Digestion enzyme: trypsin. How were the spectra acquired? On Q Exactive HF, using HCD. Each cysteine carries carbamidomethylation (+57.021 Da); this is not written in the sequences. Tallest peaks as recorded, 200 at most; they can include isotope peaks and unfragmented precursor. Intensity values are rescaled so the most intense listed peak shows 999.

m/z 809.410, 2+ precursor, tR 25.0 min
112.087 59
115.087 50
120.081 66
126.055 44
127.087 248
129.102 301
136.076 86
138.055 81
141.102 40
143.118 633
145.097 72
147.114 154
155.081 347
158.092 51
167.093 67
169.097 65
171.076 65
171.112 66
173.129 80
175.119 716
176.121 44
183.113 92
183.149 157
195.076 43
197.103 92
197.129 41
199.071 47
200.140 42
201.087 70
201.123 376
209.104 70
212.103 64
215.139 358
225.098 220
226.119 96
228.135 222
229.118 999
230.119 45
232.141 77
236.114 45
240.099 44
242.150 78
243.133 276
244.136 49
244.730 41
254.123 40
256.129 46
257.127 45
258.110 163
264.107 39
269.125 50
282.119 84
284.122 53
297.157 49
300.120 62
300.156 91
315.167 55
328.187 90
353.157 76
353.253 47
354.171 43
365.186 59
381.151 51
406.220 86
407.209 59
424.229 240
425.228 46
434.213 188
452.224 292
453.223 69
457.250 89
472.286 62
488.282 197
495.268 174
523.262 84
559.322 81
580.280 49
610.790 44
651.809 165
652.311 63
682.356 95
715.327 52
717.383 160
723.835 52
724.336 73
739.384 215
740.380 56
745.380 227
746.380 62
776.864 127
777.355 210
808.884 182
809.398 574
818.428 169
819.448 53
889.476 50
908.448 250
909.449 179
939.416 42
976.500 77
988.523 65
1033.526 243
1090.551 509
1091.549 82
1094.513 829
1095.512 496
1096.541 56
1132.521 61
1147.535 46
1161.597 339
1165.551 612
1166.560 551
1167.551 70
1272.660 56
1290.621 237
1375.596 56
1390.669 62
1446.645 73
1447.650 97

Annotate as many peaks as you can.
mz,ion
112.087,immonium R-NH3
158.092,y(1)-NH3
175.119,y(1)
176.121,y(1)+i
201.123,a(2)
229.118,b(2)
230.119,b(2)+i
240.099,int(EAG-H2O)
258.110,int(EAG)
300.156,int(VEA)
328.187,b(3)
472.286,y(4)
559.322,y(5)
717.383,y(7)
818.428,y(8)
889.476,y(9)
976.500,y(10)
1033.526,y(11)
1090.551,y(12)
1091.549,y(12)+i
1161.597,y(13)
1290.621,y(14)

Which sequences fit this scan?
VEVEAGGSATGTSPLSR
Assignment confidence: confident, 99%